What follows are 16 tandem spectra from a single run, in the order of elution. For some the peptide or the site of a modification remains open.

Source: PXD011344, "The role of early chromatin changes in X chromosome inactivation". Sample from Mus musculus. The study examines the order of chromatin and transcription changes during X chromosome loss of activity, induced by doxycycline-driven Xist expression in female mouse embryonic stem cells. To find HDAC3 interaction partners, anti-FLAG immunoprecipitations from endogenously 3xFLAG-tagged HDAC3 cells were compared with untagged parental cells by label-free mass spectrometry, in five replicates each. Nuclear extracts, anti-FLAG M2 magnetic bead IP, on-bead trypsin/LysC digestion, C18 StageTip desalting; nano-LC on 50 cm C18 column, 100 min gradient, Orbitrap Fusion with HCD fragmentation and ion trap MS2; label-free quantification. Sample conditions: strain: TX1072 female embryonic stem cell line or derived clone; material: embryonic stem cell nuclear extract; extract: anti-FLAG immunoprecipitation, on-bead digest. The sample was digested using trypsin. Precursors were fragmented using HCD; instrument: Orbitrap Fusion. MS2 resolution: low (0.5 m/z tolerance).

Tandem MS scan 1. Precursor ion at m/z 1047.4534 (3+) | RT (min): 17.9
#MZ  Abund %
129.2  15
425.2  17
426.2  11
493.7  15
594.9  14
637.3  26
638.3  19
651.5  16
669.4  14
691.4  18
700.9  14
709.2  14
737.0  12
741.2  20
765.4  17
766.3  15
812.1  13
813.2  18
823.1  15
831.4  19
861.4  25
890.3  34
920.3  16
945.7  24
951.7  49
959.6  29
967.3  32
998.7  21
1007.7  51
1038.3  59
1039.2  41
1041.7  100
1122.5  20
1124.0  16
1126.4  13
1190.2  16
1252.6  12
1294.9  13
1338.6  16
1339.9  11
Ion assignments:
y7: 890.3
y9: 1122.5
y15^2: 920.3
y24^3: 951.7
b3: 425.2
b6: 831.4
b7: 959.6
b10^2: 594.9
b12^2: 700.9
b13^2: 765.4
b14^2: 823.1
b20^2: 1190.2
b25^3: 998.7
y1-H2O: 129.2
b11^2 or y16^3: 651.5
y14-H2O^2 or y22-H2O^3: 861.4
Sequence: WTHDKYQGDGIVEDDEETMENNEEKK picked at isotope +1 (confidence 85%)
Modifications: none | Chemical formula: C131H195N35O53S | Calculated monoisotopic mass: 3138.3360 Da | Cleavages seen: 13 of 25

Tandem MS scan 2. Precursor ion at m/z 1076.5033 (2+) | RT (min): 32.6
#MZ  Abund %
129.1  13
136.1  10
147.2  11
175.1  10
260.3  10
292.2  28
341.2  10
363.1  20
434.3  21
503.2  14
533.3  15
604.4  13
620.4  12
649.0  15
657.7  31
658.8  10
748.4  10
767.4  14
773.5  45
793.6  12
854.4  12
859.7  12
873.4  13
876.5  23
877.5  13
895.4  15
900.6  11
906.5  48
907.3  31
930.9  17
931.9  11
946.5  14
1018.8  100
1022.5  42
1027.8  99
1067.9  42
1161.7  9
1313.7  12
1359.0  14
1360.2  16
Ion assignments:
y1: 147.2
y2: 260.3
y4: 503.2
y5: 604.4
y6: 767.4
y7: 854.4
y9: 1022.5
y16^2: 895.4
y17^2: 930.9
b2: 292.2
b3: 363.1
b4: 434.3
b5: 533.3
b6: 620.4
b7: 748.4
b8: 876.5
y1-H2O: 129.1
b9-NH3: 946.5
precursor-H3PO4^2: 1027.8
precursor-H2O^2: 1067.9
b8 M+1: 877.5
Sequence: YQAAVSKQSS(+79.97)PASYTNELK (confidence 75%) / YQAAVSKQS(+79.97)SPASYTNELK (confidence 25%)
These differ only in where the modification sits.

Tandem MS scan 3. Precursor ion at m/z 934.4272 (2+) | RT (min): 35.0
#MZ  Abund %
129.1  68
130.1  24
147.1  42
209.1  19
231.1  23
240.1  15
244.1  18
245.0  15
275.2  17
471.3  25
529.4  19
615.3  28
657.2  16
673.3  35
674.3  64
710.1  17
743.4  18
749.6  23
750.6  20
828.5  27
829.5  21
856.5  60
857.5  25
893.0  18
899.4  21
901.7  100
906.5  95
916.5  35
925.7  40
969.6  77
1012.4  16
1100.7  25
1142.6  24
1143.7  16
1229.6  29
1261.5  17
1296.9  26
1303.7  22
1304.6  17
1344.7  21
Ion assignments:
y1: 147.1
y7: 899.4
y8: 1012.4
y12^2: 749.6
b5: 615.3
b6: 743.4
b7: 856.5
b8: 969.6
b9: 1100.7
b10: 1229.6
b11: 1344.7
b11^2: 673.3
y1-H2O: 129.1
a7: 828.5
precursor-H2O^2: 925.7
b7 M+1: 857.5
Sequence: KLEEDQIIMEDQNC(+31.99)K (confidence 80%)

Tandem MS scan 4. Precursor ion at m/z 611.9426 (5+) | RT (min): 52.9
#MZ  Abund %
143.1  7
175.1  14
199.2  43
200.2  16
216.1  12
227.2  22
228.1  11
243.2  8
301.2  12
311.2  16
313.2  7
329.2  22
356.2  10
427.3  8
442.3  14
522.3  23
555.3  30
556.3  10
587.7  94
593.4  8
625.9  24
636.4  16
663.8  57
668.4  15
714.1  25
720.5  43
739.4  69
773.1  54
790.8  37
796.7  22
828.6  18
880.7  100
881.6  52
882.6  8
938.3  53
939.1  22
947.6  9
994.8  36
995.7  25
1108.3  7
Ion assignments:
y1: 175.1
y5: 636.4
y8: 947.6
y15^2: 880.7
y15^3: 587.7
y16^2: 938.3
y16^3: 625.9
y17^2: 994.8
y17^3: 663.8
y19^3: 720.5
y20^2: 1108.3
y21^3: 773.1
y22^3: 796.7
b2: 227.2
b3: 356.2
b4: 427.3
b5: 555.3
b6: 668.4
b7: 739.4
y2-H2O^2: 143.1
a2: 199.2
y12^2 or y19-H2O^3: 714.1
b5 M+1: 556.3
Sequence: LLEAQIATGGIIDPVHSHRVPVDVAYKR picked at isotope +1 (confidence 90%)
Modifications: none | Chemical formula: C137H224N40O39 | Calculated monoisotopic mass: 3053.6774 Da | Cleavages seen: 14 of 27

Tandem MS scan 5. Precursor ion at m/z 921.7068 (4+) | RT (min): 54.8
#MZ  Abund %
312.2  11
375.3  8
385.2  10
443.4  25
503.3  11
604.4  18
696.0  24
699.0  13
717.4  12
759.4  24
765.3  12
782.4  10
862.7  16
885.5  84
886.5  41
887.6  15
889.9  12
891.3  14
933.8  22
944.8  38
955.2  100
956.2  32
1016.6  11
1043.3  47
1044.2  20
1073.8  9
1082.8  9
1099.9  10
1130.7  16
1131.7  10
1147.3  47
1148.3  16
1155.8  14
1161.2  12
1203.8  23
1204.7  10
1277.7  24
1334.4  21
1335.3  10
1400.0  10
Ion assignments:
y5: 375.3
y7: 503.3
y8: 604.4
y9: 717.4
y11: 885.5
y11^2: 443.4
y12: 1016.6
y13: 1130.7
y14: 1277.7
y15^2: 696.0
b14^2: 862.7
b15^2: 891.3
b16^2: 955.2
b19^2: 1082.8
b20^2: 1147.3
b20^3: 765.3
b21^2: 1203.8
b23^2: 1334.4
b23^3: 889.9
b24^2: 1400.0
b24^3: 933.8
y11 M+1: 886.5
y13 M+1: 1131.7
Sequence: KLNTHNRNEPEYNIGQPGTEIFNMPAITGAGGGGK picked at isotope +1 (confidence 70%)

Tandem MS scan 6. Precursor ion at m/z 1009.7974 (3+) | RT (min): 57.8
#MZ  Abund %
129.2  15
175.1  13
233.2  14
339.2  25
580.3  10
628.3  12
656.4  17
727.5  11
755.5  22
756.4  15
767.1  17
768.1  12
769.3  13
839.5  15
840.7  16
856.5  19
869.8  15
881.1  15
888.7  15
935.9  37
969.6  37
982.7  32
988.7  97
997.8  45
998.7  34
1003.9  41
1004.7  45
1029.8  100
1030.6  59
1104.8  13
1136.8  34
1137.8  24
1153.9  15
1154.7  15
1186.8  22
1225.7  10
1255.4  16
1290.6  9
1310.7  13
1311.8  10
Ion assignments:
y1: 175.1
y10: 1290.6
y17^2: 1029.8
y20^2: 1186.8
y21^2: 1255.4
b6: 656.4
b7: 755.5
b8: 856.5
b9: 969.6
b16^2: 869.8
b8-NH3: 839.5
a2: 233.2
a6: 628.3
a7: 727.5
b16^3 or y9^2: 580.3
precursor-H2O^3: 1003.9
Sequence: FLSNGHVTIPGQQDKDMFQ(+0.98)ETM(+15.99)EAMR (confidence 50%) / FLSNGHVTIPGQQDKDMFQ(+0.98)ETMEAM(+15.99)R (confidence 15%) / FLSNGHVTIPGQQDKDM(+15.99)FQ(+0.98)ETMEAMR (confidence 10%)
These differ only in where the modification sits.

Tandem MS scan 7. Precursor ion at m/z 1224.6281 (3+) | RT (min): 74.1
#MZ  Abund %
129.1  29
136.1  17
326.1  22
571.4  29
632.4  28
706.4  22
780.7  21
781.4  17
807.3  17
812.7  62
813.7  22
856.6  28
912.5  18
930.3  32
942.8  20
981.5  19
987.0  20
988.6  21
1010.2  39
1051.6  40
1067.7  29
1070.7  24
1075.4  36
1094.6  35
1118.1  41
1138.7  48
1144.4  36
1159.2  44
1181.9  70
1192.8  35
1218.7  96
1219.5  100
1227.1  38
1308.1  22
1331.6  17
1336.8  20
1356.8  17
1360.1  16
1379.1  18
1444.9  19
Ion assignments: nothing assigned
Sequence: unidentified

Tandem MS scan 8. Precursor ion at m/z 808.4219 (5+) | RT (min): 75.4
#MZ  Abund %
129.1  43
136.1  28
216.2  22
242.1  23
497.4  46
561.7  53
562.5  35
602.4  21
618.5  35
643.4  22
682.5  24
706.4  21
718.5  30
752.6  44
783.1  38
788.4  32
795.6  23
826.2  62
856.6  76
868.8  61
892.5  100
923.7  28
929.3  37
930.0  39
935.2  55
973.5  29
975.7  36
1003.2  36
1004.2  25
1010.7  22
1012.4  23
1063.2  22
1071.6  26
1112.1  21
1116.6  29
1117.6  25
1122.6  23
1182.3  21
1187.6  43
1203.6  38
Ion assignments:
y8: 856.6
y10: 1071.6
y12^2: 643.4
y21^2: 1182.3
y21^3: 788.4
y22^3: 826.2
y24^3: 892.5
y25^3: 935.2
b2: 242.1
b6: 752.6
b8^2: 497.4
b9: 1122.6
b9^2: 561.7
b10^2: 618.5
b11^2: 682.5
Sequence: KLHDEEIQELQAQIQ(+0.98)EQHVQIDVDVSKPDLTAALR (confidence 30%) / KLHDEEIQELQ(+0.98)AQIQEQHVQIDVDVSKPDLTAALR (confidence 20%) / KLHDEEIQELQAQ(+0.98)IQEQHVQIDVDVSKPDLTAALR (confidence 15%) / KLHDEEIQELQAQIQEQ(+0.98)HVQIDVDVSKPDLTAALR (confidence 10%)
These differ only in where the modification sits.

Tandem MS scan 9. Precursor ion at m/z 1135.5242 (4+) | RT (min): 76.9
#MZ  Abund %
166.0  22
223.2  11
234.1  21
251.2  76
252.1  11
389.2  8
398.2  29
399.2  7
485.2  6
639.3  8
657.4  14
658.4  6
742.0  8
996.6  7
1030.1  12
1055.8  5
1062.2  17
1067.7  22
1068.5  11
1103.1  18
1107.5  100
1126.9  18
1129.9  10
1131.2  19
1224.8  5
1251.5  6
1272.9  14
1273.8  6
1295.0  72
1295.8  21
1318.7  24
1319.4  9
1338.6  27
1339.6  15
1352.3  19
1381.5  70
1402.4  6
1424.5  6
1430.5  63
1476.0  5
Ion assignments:
y3: 389.2
y12: 1338.6
y19^3: 742.0
y21^2: 1251.5
y24^2: 1430.5
y33^3: 1295.0
y34^3: 1318.7
y35^3: 1352.3
y38^3: 1476.0
b2: 251.2
b3: 398.2
b4: 485.2
b6: 657.4
b27^3: 1067.7
y19-H2O^2: 1103.1
b6-H2O: 639.3
a2: 223.2
b4-H2O^2 or b2-NH3: 234.1
precursor-H2O^4: 1131.2
b3 M+1: 399.2
b6 M+1: 658.4
y12 M+1: 1339.6
Sequence: IHFSTAPIQVFSTYSNEDYDRRNEDVDPMAASAEYELEK picked at isotope +1 (confidence 55%) / IHFSTAPIQ(+0.98)VFSTYSNEDYDRRNEDVDPMAASAEYELEK (confidence 10%) / IHFSTAPIQVFSTYSNEDYDRRN(+0.98)EDVDPMAASAEYELEK (confidence 10%)

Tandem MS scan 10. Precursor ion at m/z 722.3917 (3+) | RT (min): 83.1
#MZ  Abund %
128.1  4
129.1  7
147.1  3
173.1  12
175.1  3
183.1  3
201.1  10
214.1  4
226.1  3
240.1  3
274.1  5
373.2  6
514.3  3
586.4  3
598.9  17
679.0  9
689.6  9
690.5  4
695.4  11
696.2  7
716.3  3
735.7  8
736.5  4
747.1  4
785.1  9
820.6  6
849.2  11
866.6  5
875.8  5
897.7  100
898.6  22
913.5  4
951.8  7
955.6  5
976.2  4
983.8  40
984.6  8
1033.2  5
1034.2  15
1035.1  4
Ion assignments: nothing assigned
Sequence: none found

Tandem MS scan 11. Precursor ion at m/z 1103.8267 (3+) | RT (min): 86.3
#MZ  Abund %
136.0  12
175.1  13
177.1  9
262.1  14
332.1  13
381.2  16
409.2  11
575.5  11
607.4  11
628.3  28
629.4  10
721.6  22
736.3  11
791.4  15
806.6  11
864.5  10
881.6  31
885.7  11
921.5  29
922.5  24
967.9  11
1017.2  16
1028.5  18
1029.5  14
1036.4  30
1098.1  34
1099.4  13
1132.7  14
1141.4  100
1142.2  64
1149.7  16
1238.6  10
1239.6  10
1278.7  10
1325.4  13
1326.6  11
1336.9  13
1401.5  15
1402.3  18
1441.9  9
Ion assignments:
y1: 175.1
y5: 607.4
y6: 736.3
y7: 864.5
y9: 1036.4
y10: 1149.7
y10^2: 575.5
y11: 1278.7
y12^2: 721.6
y14^2: 806.6
y20^2: 1141.4
y23^2: 1336.9
y24^2: 1401.5
b3: 262.1
b4: 409.2
b9: 1028.5
a2: 177.1
a4: 381.2
y8 or y16^2: 921.5
y12 or y25-H2O^2: 1441.9
Y immonium: 136.0
b9 M+1: 1029.5
Sequence: GFGFVEFEDPRDADDAVYELDGKELCSER picked at isotope +1 (confidence 65%) / GFGFVEFEDPR(+0.98)DADDAVYELDGKELCSER (confidence 20%)
A deamidated peptide is hard to tell from a heavier isotope of the unmodified one.

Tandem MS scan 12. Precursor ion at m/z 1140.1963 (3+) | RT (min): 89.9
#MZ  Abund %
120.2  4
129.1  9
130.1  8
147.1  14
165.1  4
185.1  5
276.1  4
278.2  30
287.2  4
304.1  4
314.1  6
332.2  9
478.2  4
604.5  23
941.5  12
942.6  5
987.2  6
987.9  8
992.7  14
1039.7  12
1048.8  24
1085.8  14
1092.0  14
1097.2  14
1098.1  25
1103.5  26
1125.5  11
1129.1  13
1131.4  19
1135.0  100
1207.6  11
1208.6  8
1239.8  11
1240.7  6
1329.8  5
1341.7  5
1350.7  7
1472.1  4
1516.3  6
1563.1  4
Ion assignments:
y1: 147.1
y2: 278.2
y4: 478.2
y8: 941.5
y10: 1207.6
y10^2: 604.5
b2: 304.1
b22^2: 1239.8
y1-H2O: 129.1
b2-NH3: 287.2
a2: 276.1
y8 M+1: 942.6
y10 M+1: 1208.6
Sequence: FRCPE(-18.01)ALFQPSFLGM(+15.99)ESCGIHETTFNSIMK (confidence 10%) / FRCPEALFQPS(-18.01)FLGM(+15.99)ESCGIHETTFNSIMK (confidence 10%) / FRCPEALFQPSFLGM(+15.99)E(-18.01)SCGIHETTFNSIMK (confidence 5%) / FRCPEALFQPSFLGM(+15.99)ES(-18.01)CGIHETTFNSIMK (confidence 5%)
These differ only in where the modification sits.

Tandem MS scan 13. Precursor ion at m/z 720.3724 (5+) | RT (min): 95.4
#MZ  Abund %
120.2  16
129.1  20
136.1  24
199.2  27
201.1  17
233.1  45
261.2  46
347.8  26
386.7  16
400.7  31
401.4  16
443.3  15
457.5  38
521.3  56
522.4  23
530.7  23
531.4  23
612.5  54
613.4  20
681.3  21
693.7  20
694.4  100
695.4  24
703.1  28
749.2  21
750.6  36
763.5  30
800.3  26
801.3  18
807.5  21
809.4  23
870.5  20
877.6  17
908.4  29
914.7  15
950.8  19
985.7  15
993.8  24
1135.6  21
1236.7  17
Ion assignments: nothing assigned
Sequence: no confident match

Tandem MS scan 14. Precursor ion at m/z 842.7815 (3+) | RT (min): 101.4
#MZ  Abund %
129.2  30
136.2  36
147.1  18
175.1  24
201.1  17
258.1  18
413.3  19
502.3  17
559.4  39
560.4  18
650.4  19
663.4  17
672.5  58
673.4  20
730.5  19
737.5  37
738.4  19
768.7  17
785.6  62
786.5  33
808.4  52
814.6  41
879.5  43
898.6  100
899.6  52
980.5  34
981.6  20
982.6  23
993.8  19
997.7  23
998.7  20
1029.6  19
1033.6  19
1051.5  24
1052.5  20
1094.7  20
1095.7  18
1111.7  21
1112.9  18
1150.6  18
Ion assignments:
y1: 147.1
y4: 502.3
y5: 559.4
y6: 672.5
y7: 785.6
y8: 898.6
y9: 997.7
y10: 1111.7
y12^2: 650.4
b17^2: 814.6
y1-H2O: 129.2
y10-NH3: 1094.7
b9-H2O: 879.5
b11-H2O: 1051.5
y5 M+1: 560.4
y6 M+1: 673.4
y7 M+1: 786.5
y8 M+1: 899.6
Sequence: VATAQDD(-18.01)ITGDGTTSNVLIIGELLK (confidence 10%) / VATAQD(-18.01)DITGDGTTSNVLIIGELLK (confidence 10%) / VAT(-18.01)AQDDITGDGTTSNVLIIGELLK (confidence 5%) / VATAQDDIT(-18.01)GDGTTSNVLIIGELLK (confidence 5%)
These differ only in where the modification sits.

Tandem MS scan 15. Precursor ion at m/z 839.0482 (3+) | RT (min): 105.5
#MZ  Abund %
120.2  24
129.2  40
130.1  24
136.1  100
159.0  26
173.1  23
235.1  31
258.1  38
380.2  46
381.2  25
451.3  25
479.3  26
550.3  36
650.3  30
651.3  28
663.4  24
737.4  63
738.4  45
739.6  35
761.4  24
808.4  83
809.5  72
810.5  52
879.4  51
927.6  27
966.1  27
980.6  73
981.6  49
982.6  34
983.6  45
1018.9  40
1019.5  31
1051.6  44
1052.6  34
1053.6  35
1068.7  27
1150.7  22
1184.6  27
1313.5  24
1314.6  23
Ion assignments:
y6: 650.3
y7: 737.4
y8: 808.4
y9: 879.4
y10: 980.6
y11: 1051.6
y18^2: 983.6
y19^2: 1018.9
y20^2: 1068.7
b3: 380.2
b4: 479.3
b5: 550.3
b6: 663.4
y1-H2O: 129.2
a4: 451.3
F immonium: 120.2
Y immonium: 136.1
y10 M+1: 981.6
y11 M+1: 1052.6
Sequence: LCYVALDFEQEMATAASSSSLEK and a sodium ion in place of a proton (+21.982 Da), position not fixed by the fragments (confidence 40%)

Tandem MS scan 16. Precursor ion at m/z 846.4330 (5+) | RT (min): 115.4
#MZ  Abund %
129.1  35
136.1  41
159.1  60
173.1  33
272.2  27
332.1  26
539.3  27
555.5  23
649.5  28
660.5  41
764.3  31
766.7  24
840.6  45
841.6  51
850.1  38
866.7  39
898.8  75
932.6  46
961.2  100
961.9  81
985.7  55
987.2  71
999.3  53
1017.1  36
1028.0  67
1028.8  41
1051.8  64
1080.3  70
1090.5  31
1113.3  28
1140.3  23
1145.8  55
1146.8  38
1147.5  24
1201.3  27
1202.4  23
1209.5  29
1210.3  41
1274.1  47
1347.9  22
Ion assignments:
y4: 539.3
y10^2: 555.5
y17^2: 987.2
y18^2: 1080.3
y19^2: 1145.8
y19^3: 764.3
y20^2: 1209.5
y21^2: 1274.1
y22^3: 898.8
y23^3: 932.6
y26^3: 1028.0
y27^3: 1051.8
b5: 649.5
b11: 1147.5
y1-H2O: 129.1
b3-H2O: 332.1
y24^3 or b18-H2O^2: 961.2
b13 or b24-H2O^2: 1347.9
Y immonium: 136.1
W immonium: 159.1
Sequence: YSVWIGGSILASLSTFQQMWISKQEYDESGPSIVHRK (confidence 85%)
Modifications: none | Chemical formula: C192H291N49O57S | Calculated monoisotopic mass: 4227.1099 Da | Cleavages seen: 12 of 36